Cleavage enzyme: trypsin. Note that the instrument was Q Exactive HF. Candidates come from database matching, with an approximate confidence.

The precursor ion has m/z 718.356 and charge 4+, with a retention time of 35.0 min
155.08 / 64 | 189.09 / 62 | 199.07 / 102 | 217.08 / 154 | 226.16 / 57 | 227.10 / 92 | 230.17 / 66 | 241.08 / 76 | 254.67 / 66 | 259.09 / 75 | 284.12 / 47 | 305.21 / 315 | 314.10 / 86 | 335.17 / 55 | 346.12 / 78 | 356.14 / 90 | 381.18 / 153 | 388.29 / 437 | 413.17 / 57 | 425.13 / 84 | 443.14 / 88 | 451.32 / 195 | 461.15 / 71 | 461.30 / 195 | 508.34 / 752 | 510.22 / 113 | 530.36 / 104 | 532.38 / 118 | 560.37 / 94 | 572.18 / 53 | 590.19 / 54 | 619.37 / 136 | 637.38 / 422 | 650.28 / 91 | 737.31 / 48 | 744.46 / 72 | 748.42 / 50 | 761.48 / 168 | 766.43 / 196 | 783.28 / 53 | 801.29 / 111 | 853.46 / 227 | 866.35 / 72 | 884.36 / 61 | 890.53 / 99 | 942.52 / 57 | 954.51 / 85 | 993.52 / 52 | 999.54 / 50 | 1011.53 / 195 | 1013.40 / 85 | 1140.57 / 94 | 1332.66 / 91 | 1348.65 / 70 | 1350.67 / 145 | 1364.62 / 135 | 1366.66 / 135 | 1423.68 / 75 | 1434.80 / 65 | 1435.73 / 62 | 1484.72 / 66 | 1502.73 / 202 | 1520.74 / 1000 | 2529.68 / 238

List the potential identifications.
EDSEEQTVK[+304.2071]PGPEEGTSEEGK[+304.2071], probability 95%; ESDEEQTVK[+304.2071]PGPEEGTSEEGK[+304.2071], probability 5%
These differ by one swap of neighbours.

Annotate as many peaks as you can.
155.08 PG internal, 189.09 TS internal, 217.08 a2+, 226.16 y1++, 227.10 PE internal, 241.08 EE-H2O internal, 254.67 y2++, 259.09 EE internal, 284.12 GPE internal, 305.21 tag ion, 314.10 b3-H2O+, 346.12 SEE internal, 356.14 PEE internal, 381.18 PGPE internal, 413.17 GPEE internal, 443.14 b4-H2O+, 451.32 y1+, 461.15 b4+, 508.34 y2+, 510.22 PGPEE internal, 530.36 K[+304.2071]P internal, 532.38 VK[+304.2071] internal, 572.18 b5-H2O+, 590.19 b5+, 619.37 y3-H2O+, 637.38 y3+, 748.42 y4-H2O+, 761.48 QTVK[+304.2071] internal, 766.43 y4+, 801.29 b7-H2O+, 853.46 y5+, 954.51 y6+, 993.52 y7-H2O+, 1011.53 y7+, 1140.57 y8+, 1332.66 b9-H2O+, 1348.65 y10-H2O+, 1350.67 b9+, 1366.66 y10+, 1423.68 y11+, 1502.73 y12-H2O+, 1520.74 y12+

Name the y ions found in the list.
y1, y2, y3, y4, y5, y6, y7, y8, y10, y11 and y12.

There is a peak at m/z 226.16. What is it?
The peak at m/z 226.16 belongs to y1++, i.e. the last residue (K), charge 2+.

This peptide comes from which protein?
Microtubule-associated protein 1A (Map1a, P34926), residues 1035 to 1055; the same sequence is also encoded elsewhere (other genes: 2).